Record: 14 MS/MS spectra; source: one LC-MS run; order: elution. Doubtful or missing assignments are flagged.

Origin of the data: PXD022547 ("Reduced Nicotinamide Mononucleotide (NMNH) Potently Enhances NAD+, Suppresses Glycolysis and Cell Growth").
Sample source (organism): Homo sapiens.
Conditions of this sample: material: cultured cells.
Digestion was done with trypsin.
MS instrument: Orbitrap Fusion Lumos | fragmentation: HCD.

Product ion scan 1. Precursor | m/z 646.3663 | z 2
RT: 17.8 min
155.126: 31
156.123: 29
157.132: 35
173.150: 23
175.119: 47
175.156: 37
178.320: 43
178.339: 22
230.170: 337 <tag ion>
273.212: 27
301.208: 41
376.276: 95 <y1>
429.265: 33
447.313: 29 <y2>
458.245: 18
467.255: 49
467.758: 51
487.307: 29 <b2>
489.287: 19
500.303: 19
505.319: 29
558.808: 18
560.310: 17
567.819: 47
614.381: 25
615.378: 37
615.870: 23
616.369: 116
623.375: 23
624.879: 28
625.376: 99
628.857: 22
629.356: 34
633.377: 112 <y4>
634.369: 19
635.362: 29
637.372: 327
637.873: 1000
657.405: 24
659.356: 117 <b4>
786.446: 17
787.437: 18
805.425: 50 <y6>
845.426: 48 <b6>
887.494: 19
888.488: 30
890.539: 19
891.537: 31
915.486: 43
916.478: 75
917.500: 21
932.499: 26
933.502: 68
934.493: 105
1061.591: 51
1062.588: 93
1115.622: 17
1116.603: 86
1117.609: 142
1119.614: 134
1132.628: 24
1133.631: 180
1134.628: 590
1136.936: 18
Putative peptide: K(+229.16)EGDGEAK(+229.16)
Probability: 25%

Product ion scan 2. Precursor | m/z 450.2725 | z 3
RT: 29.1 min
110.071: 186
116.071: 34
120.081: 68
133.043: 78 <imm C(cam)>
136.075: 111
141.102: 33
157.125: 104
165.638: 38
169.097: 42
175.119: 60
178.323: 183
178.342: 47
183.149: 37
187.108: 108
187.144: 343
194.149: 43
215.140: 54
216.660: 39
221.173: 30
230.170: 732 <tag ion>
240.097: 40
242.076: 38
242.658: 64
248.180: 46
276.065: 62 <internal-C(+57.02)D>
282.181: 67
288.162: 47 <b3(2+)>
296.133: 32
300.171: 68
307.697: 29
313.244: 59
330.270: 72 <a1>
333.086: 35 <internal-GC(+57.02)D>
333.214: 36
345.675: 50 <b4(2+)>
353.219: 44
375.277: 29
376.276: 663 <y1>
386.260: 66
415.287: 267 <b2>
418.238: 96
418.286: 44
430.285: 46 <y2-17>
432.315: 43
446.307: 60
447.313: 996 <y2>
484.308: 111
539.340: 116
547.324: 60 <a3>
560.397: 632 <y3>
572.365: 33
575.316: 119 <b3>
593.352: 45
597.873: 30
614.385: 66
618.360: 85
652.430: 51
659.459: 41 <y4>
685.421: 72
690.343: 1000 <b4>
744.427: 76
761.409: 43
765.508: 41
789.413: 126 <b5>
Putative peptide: K(+229.16)GC(+57.02)DVLAK(+229.16)
Probability: 80%
Other contenders: (+229.16)-KGC(+57.02)DVLAK(+229.16) - 5%

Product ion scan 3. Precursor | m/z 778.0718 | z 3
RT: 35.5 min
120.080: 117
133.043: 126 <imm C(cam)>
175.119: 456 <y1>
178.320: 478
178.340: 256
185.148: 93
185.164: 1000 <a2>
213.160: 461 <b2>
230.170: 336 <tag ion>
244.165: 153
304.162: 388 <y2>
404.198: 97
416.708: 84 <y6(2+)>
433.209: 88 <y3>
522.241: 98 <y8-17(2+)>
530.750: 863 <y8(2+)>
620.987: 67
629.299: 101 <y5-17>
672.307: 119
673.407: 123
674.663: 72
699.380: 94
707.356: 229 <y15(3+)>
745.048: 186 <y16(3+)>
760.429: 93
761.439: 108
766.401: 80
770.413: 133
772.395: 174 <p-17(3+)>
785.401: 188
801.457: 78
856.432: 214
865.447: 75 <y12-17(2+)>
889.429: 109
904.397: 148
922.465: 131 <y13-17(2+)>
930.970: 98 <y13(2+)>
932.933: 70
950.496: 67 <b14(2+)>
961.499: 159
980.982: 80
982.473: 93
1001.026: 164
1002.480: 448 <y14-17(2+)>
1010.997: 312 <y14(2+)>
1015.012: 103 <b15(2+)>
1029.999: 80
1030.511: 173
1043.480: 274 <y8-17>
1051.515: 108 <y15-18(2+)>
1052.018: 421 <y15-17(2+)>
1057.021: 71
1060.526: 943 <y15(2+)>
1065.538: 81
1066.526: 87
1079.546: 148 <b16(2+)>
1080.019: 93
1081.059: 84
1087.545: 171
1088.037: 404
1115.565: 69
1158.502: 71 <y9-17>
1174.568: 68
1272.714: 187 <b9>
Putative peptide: VIVC(+57.02)NTK(+229.16)LDNNWGREER
Probability: 99%

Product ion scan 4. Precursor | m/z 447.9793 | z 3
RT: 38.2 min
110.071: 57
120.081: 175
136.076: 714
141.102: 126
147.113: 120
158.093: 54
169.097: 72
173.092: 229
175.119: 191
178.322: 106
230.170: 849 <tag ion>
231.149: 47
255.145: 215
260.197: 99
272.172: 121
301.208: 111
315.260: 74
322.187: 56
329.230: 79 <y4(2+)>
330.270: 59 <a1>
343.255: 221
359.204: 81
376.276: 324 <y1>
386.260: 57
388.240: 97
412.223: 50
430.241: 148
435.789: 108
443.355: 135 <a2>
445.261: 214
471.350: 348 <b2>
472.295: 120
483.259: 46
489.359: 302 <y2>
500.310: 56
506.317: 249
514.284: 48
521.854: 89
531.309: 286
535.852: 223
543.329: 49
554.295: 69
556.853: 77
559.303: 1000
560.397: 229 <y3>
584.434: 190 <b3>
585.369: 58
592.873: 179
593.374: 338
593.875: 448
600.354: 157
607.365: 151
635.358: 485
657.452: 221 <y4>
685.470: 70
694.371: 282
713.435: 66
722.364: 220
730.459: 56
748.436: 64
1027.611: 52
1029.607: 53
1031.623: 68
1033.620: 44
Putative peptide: K(+229.16)ILTPALK(+229.16)
Probability: 90%

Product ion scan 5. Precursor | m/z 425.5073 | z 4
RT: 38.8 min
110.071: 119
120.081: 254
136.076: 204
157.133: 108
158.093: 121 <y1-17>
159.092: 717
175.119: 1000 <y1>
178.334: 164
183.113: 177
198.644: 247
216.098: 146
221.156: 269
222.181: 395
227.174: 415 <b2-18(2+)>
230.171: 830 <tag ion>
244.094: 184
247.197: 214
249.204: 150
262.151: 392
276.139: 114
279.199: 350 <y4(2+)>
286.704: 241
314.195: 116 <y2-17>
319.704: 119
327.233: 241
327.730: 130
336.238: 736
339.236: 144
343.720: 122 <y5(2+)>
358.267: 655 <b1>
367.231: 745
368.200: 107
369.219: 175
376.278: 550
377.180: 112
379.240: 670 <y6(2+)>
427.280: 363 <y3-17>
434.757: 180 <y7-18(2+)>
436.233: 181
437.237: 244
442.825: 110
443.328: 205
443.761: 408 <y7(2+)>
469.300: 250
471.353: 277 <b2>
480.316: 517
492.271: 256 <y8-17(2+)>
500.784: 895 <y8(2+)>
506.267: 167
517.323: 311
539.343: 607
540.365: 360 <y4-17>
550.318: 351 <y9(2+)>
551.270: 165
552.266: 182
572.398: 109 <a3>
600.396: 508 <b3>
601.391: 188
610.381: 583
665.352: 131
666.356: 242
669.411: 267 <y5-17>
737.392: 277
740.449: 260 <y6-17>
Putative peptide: (+229.16)-KLEVNEAELLRR
Probability: 85%
Other contenders: K(+229.16)LEVNEAELLRR - 15%

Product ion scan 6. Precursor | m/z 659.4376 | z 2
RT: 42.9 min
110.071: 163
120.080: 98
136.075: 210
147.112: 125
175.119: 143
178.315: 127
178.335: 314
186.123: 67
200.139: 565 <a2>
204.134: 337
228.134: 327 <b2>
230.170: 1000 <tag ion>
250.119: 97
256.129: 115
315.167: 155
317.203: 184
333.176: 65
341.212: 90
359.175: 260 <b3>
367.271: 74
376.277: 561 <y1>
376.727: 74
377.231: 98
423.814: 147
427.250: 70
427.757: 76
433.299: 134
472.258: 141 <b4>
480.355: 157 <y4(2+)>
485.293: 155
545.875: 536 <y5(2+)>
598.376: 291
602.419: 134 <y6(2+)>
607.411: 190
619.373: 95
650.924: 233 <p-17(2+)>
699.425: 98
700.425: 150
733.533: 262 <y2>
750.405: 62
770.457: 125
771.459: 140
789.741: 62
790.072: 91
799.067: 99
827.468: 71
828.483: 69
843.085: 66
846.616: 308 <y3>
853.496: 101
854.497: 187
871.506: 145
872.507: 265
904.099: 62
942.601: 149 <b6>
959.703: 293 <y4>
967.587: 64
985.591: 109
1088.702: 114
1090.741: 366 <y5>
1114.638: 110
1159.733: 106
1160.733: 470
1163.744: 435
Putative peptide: NIMLLK(+229.16)K(+229.16)
Probability: 99%

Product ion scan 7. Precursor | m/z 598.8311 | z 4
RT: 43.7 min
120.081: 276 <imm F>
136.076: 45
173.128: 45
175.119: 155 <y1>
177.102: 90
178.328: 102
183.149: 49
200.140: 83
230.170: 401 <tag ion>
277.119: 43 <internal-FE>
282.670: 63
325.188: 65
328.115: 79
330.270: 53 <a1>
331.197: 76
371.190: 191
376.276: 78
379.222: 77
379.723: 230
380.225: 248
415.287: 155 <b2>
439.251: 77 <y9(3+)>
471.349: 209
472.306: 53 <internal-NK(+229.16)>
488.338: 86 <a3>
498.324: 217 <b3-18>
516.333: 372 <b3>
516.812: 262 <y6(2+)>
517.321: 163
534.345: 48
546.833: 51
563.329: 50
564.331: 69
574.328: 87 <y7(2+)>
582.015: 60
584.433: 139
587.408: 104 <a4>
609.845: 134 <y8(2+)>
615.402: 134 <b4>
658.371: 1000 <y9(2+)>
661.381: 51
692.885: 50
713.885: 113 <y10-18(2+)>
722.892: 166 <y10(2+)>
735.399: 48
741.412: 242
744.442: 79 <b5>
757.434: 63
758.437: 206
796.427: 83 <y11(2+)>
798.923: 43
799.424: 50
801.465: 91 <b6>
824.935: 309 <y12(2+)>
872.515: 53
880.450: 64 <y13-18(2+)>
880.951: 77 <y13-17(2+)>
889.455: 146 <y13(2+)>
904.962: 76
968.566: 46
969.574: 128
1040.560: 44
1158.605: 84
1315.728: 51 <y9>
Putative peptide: K(+229.16)GTVEGFEPADNK(+229.16)C(+57.02)LLR
Probability: 99%

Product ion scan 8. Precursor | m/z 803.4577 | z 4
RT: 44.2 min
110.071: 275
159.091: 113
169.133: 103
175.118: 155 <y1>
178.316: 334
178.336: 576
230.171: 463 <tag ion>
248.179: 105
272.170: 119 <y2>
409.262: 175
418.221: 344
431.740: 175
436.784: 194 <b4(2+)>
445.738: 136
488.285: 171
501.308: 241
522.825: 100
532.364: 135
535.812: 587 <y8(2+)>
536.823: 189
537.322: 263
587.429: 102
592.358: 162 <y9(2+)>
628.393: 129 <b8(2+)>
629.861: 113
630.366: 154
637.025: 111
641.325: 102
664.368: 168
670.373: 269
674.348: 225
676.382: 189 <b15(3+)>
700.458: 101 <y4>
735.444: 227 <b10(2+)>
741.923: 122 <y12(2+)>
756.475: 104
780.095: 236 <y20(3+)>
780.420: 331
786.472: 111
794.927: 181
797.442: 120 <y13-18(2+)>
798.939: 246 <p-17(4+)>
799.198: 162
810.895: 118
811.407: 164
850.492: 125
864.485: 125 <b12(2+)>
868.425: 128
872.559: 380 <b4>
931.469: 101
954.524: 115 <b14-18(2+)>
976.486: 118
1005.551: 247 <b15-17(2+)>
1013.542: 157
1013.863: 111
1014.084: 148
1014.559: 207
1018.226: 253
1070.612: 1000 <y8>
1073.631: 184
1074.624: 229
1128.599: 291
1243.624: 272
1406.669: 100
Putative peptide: (+229.16)-IK(+229.16)GDAVGRVDEEPTTLPSGEAK(+229.16)PR via the M+1 peak
Probability: 90%

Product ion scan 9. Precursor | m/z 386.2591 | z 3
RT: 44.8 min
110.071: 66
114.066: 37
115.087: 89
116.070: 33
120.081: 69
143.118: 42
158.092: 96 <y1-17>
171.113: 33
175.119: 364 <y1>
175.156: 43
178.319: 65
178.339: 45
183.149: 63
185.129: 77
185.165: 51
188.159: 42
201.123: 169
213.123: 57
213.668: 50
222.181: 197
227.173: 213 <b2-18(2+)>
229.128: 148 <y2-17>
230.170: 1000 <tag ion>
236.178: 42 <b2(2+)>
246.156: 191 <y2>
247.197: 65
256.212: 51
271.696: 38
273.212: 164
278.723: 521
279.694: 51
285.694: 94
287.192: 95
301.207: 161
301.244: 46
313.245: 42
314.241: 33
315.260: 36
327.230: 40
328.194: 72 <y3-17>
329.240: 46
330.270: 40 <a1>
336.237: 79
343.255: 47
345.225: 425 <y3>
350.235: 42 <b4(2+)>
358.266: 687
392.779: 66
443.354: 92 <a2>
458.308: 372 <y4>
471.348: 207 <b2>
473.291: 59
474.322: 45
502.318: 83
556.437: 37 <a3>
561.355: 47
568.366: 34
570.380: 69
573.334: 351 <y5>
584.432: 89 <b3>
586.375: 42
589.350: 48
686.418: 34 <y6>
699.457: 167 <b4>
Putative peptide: K(+229.16)LLDIVAR
Probability: 50%
Other contenders: (+229.16)-KLLDIVAR - 40%

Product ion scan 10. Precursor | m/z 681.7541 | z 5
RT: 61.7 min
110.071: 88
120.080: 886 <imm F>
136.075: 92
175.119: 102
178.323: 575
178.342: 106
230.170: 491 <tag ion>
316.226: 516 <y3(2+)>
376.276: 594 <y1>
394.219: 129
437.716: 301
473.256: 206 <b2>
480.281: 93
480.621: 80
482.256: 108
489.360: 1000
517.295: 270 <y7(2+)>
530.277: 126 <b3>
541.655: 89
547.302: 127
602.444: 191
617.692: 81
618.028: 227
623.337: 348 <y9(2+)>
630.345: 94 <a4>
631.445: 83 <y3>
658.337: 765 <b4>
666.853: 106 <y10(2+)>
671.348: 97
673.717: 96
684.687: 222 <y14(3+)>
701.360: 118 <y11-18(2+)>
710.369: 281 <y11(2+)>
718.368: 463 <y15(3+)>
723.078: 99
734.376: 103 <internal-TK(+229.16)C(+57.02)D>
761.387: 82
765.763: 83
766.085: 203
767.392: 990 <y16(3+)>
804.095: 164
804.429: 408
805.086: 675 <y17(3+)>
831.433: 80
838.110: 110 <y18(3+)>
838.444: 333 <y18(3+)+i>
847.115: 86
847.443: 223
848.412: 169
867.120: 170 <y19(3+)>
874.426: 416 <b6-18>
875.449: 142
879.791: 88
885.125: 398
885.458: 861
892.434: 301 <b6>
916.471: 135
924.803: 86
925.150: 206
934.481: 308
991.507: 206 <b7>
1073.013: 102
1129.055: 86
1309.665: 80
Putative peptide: (+229.16)-QDGQFSVLFTK(+229.16)C(+57.02)DSSPDSAEDVRK(+229.16) via the M+1 peak
Probability: 99%

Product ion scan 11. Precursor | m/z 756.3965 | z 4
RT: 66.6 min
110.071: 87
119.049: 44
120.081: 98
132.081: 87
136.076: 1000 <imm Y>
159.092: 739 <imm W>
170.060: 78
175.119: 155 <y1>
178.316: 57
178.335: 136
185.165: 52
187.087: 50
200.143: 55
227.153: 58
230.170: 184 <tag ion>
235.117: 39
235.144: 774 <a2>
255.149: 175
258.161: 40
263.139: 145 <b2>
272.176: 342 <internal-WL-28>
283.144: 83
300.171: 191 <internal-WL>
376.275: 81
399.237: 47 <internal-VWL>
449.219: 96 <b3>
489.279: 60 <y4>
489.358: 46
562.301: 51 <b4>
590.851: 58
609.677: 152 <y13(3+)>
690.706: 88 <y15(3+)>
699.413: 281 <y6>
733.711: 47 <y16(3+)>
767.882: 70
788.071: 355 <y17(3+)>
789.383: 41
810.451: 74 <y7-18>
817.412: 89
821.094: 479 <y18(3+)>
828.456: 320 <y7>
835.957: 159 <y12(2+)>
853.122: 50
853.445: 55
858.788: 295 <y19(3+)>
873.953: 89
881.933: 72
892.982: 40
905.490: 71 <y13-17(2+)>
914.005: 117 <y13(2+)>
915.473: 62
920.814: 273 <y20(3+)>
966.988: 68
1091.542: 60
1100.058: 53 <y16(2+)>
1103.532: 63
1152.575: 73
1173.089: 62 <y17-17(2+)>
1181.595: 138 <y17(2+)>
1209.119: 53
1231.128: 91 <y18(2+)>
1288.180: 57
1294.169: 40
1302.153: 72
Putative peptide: YVWLVYEQDRPLK(+229.16)C(+57.02)DEPILSNR
Probability: 99%

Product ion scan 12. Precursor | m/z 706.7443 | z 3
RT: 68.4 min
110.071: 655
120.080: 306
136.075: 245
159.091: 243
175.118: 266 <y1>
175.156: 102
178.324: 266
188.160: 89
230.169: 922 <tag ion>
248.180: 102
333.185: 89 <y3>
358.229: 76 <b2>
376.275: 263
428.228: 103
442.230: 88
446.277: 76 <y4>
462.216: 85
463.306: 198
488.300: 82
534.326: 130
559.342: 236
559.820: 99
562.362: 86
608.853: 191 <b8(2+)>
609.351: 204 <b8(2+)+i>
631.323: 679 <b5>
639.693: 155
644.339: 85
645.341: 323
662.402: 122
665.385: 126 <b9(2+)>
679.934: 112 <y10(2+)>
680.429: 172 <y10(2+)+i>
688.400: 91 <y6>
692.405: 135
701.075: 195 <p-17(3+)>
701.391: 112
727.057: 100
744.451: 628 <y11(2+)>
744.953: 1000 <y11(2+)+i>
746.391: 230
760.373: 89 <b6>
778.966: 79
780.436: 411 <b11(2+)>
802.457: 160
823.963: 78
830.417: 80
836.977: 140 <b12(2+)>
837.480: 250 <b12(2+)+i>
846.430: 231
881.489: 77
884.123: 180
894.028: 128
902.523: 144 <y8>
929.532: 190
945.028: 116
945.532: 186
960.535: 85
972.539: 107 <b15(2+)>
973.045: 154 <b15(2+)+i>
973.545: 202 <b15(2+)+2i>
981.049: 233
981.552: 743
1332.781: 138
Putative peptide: (+229.16)-GAGTN(+0.98)EK(+229.16)VLTEIIASR
Probability: 98%

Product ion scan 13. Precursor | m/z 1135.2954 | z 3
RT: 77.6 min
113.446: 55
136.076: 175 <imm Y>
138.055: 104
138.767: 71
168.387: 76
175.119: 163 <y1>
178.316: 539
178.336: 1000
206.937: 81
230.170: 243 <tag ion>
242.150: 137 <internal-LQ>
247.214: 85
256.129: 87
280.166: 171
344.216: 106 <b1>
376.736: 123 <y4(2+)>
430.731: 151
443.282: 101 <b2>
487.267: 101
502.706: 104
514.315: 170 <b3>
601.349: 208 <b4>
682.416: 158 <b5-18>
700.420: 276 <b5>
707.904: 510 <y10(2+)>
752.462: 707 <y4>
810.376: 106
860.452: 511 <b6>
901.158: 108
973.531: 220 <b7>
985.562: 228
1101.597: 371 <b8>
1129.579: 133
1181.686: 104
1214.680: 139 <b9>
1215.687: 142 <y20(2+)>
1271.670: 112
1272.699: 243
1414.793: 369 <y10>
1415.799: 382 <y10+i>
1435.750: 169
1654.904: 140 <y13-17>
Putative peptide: (+229.16)-NVASVC(+57.02)LQIGYPTVASVPHSIIN(+0.98)GYK(+229.16)R via the M+1 peak
Probability: 90%

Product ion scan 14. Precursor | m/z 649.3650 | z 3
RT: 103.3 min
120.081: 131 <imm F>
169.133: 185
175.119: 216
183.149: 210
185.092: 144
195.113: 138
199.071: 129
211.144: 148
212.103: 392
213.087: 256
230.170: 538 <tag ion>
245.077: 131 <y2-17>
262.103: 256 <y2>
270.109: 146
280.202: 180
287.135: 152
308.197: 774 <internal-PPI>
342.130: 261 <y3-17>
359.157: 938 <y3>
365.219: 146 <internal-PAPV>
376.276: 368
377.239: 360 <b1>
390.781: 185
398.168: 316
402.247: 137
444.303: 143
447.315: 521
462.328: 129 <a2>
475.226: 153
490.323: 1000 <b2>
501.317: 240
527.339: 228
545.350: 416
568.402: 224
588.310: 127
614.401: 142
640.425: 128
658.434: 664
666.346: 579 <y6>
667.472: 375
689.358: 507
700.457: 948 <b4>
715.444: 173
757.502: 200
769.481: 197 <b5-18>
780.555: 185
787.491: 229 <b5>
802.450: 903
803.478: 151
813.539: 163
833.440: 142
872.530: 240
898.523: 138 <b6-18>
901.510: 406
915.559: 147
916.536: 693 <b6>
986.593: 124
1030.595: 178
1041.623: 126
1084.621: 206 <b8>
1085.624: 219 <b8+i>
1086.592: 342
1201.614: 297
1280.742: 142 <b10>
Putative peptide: (+229.16)-FIPLSEPAPVPPIPNE
Probability: 99%